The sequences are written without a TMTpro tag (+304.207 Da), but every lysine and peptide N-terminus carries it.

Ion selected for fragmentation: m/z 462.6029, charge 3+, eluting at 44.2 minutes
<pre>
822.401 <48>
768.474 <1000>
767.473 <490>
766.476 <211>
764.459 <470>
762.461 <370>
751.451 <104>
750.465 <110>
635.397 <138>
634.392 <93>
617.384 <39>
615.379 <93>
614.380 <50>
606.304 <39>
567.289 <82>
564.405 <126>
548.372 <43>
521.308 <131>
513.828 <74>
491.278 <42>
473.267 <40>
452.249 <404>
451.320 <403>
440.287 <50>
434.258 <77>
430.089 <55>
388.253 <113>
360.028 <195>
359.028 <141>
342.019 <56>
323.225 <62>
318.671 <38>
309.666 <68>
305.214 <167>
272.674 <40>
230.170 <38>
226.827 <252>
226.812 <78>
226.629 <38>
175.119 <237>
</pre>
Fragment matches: 451.320 -> y_1 +K, 564.405 -> y_2 +L, 750.465 -> y_4 +GE, 452.249 -> b_1 +M[+15.9949], 822.401 -> b_5, 521.308 -> a_2, 305.214 -> whole tag
Best hit: M[+15.9949]PSGELK
Assignment confidence: 99%
Not ruled out: none found
Mods: oxidation on M1
Precursor mass error: -0.9 ppm
Protein: Large ribosomal subunit protein uL2 (rplB, Q6MJ17)
Position in protein: 176-182
Organism: Bdellovibrio bacteriovorus

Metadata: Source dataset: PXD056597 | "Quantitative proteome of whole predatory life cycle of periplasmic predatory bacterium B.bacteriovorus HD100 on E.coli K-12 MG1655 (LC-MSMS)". Origin (species): Bdellovibrio bacteriovorus HD100. Sample details: strain: HD100 and K-12 MG1655; material: cell pellet; genotype: wild type; medium: Ca/HEPES buffer. Enzyme: trypsin. MS used: Orbitrap Fusion Lumos.